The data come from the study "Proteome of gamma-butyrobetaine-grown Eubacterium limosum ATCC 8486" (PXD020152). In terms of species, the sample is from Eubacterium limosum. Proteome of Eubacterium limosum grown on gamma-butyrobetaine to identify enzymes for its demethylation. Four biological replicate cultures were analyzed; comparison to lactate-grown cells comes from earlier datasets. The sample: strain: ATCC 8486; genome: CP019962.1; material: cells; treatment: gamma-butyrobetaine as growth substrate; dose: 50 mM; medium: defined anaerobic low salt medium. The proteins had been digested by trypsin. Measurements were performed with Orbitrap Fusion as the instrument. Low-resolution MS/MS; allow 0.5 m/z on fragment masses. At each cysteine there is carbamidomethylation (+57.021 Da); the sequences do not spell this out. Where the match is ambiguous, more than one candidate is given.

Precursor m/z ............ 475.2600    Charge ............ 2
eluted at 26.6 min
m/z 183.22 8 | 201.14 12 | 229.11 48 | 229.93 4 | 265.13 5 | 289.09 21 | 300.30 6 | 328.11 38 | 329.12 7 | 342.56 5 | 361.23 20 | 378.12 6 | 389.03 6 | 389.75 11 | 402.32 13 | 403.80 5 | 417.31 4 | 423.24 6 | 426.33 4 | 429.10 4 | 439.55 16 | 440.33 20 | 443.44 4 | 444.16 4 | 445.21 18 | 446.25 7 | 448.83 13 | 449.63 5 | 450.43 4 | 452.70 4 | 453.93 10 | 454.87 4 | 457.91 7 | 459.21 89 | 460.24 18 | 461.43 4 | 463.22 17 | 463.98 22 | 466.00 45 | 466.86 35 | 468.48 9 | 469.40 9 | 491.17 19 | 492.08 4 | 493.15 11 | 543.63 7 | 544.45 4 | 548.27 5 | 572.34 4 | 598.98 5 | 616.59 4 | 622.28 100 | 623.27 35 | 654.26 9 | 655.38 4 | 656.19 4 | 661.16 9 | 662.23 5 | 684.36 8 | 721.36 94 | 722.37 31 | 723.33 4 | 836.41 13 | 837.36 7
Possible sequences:
  IDVYGINR | 0.99
Formula: C42H68N12O13; Theoretical neutral mass: 948.5029 Da; Matched intensity: 64%; Bonds covered: 6 of 7; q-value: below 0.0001; Organism: Eubacterium limosum
Ion assignments: 289.09 = y2 +NR | 402.32 = y3 +I | 459.21 = y4 +G | 622.28 = y5 +Y | 721.36 = y6 +V | 361.23 = y6²⁺ | 836.41 = y7 +D | 229.11 = b2 +ID | 328.11 = b3 +V | 491.17 = b4 +Y | 548.27 = b5 +G | 201.14 = a2 | 463.22 = a4 | 466.00 = precursor-H2O²⁺ | 460.24 = y4 M+1 | 492.08 = b4 M+1 | 623.27 = y5 M+1 | 722.37 = y6 M+1 | 837.36 = y7 M+1